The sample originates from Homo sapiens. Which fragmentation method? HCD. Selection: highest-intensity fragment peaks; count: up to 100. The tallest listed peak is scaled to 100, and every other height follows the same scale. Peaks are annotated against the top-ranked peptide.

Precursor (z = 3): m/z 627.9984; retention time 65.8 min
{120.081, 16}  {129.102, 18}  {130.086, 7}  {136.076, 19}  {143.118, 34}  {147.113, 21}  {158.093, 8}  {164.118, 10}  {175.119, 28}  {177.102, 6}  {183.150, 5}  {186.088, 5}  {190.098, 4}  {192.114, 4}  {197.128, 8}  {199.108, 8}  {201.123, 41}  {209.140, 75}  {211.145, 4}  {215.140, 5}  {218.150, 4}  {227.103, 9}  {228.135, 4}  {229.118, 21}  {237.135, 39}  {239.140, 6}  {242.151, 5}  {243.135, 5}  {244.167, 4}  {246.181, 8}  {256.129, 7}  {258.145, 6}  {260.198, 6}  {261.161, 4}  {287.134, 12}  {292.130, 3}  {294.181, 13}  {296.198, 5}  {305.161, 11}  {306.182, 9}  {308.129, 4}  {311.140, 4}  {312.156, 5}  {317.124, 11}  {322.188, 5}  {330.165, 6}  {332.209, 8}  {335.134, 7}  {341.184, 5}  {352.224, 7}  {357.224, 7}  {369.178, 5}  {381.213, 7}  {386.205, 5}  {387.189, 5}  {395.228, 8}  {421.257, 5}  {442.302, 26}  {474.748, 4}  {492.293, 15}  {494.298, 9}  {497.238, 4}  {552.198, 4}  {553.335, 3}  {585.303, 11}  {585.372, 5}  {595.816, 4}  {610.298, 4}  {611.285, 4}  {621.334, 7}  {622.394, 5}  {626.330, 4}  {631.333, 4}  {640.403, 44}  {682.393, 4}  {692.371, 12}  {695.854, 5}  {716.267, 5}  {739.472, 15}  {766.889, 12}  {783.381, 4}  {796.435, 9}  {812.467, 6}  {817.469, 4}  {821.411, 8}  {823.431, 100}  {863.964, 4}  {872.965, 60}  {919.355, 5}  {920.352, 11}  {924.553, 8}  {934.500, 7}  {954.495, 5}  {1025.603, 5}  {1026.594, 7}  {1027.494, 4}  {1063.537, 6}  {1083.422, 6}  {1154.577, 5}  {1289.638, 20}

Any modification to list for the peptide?
No modification to report.

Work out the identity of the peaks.
120.08	immonium F
158.09	y1-NH3
175.12	y1
199.11	int(PE-CO)
201.12	int(LS)
209.14	a2
215.14	int(EL-CO)
227.10	int(PE)
237.14	b2
243.14	int(EL)
305.16	y2-NH3
322.19	y2
332.21	b3-H2O
357.22	int(LSR)
421.26	y3
474.75	b8²⁺
492.29	y4
595.82	b10²⁺
621.33	y5
631.33	b11²⁺
692.37	y6
695.85	b12²⁺
766.89	y13²⁺
821.41	y7
823.43	y14²⁺
863.96	y15-H2O²⁺
872.97	y15²⁺
934.50	y8
1063.54	y9
1289.64	y11

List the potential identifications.
- HVLSRPEELEAEAVFR: very high, 99%

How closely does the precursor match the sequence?
By calculation the m/z is 627.9988, which means an error of -0.6 ppm.